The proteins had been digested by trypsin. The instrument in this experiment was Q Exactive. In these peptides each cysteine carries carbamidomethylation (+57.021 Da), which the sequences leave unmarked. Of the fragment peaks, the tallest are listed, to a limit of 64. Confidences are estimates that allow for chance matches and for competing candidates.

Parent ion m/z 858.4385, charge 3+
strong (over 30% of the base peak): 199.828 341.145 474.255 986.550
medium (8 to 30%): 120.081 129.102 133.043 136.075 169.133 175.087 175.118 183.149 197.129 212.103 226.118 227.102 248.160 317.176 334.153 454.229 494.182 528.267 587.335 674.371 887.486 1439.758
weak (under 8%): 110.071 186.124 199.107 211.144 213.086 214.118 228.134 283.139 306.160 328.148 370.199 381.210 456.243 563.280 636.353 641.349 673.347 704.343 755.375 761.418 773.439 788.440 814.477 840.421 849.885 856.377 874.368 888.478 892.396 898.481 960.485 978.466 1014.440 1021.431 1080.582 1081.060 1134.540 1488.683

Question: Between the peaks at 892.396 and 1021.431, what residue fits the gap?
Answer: Spacing 129.035 -> glutamate (E), residue mass 129.043.

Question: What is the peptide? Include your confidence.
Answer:
- FWCPTTVELPNEIVNVSLPETK [very strong]

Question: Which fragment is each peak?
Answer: 474.255 y4, 341.145 internal PNE, 986.550 y9, 674.371 y6, 212.103 internal PN, 887.486 y8, 248.160 y2, 129.102 y1-H2O, 120.081 Imm-F, 454.229 internal ELPN, 334.153 b2, 494.182 b3, 133.043 Imm-C(cam), 528.267 internal PTTVE, 587.335 y5, 227.102 internal PE, 183.149 internal LP-CO, 1439.758 y13, 641.349 internal PTTVEL, 892.396 b7, 328.148 internal PET, 306.160 a2, 773.439 y7, 1021.431 b8, 211.144 internal LP, 199.107 internal PT, 214.118 internal VN, 1134.540 b9, 186.124 internal VN-CO, 456.243 y4-H2O

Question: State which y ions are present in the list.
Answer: y2, y4, y5, y6, y7, y8, y9 and y13.

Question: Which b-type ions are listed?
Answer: b2, b3, b7, b8 and b9.

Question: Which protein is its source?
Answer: Trans-1,2-dihydrobenzene-1,2-diol dehydrogenase (LOC412231, A0A7M7R7J4), residues 252 to 273.